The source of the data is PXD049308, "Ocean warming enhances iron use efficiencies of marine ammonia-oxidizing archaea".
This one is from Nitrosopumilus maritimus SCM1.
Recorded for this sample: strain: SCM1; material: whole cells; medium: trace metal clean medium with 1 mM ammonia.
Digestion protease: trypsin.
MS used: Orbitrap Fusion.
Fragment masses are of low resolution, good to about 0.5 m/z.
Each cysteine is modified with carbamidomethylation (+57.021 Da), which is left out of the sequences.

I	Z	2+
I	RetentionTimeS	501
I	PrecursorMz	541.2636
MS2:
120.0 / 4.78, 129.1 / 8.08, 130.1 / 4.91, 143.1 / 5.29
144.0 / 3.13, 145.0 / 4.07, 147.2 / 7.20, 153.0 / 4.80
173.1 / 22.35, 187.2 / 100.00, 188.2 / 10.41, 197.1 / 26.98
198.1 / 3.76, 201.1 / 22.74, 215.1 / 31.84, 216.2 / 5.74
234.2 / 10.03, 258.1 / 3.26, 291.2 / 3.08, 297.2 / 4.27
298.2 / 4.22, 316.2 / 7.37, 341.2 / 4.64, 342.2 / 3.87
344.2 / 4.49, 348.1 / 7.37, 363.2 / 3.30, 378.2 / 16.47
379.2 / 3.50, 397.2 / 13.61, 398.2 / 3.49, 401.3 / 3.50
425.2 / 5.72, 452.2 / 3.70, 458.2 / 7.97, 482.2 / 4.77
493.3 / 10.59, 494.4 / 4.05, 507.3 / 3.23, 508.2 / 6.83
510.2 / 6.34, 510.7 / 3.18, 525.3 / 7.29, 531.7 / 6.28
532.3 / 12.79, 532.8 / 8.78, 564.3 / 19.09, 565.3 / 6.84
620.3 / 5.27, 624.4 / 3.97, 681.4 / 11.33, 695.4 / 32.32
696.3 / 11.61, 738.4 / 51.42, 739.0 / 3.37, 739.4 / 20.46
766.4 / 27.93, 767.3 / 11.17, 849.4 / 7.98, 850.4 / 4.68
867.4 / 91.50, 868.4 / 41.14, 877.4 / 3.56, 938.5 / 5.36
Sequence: [+42.0106]-TAEGGVQYSK (confidence 99%)
PTMs: acetylation on the N-terminus; Molecular formula: C46H72N12O18; Precursor mass error: +3.6 ppm; Matched intensity: 58%; Bond coverage: 9 of 9; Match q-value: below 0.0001; Organism: Nitrosopumilus maritimus; Precursor neutral mass: 1080.513 Da
Labelled peaks:
mz,ion
147.2,y1 +K
234.2,y2 +S
397.2,y3 +Y
525.3,y4 +Q
624.4,y5 +V
681.4,y6 +G
341.2,y6^2
738.4,y7 +G
867.4,y8 +E
938.5,y9 +A
144.0,b1 +[+42.0106]-T
215.1,b2 +A
344.2,b3 +E
401.3,b4 +G
458.2,b5 +G
129.1,y1-H2O
507.3,y4-H2O
508.2,y4-NH3
849.4,y8-H2O
197.1,b2-H2O
187.2,a2
316.2,a3
532.3,p-H2O^2
398.2,y3 isotope
868.4,y8 isotope